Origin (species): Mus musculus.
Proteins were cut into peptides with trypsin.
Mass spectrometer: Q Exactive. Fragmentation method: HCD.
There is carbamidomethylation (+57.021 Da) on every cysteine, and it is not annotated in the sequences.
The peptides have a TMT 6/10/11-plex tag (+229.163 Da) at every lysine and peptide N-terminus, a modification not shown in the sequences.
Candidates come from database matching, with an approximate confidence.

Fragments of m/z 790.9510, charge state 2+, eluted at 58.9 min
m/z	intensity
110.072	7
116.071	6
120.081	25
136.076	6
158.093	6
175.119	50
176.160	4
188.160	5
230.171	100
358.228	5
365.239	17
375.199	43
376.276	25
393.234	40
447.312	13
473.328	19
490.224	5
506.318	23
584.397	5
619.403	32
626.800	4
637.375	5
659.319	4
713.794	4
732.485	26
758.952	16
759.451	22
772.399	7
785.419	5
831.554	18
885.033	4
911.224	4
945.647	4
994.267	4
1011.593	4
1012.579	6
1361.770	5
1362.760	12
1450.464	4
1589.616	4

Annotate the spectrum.
175.119 y1 | 375.199 y3 | 490.224 y4 | 393.234 b1 | 506.318 b2 | 619.403 b3 | 732.485 b4 | 831.554 b5 | 158.093 y1-NH3 | 785.419 y7-CH4SO | 365.239 a1 | 758.952 precursor-CH4SO²⁺ | 136.076 immonium Y | 230.171 cleaved tag | 759.451 precursor-CH4SO²⁺ 13C

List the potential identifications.
YLLLVLM[Oxidation]DAER (secure, 99%)

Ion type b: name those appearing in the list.
b1, b2, b3, b4 and b5.

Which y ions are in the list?
y1, y3 and y4.

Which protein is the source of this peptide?
Signal recognition particle subunit SRP68 (Srp68, Q8BMA6), residues 122 to 132.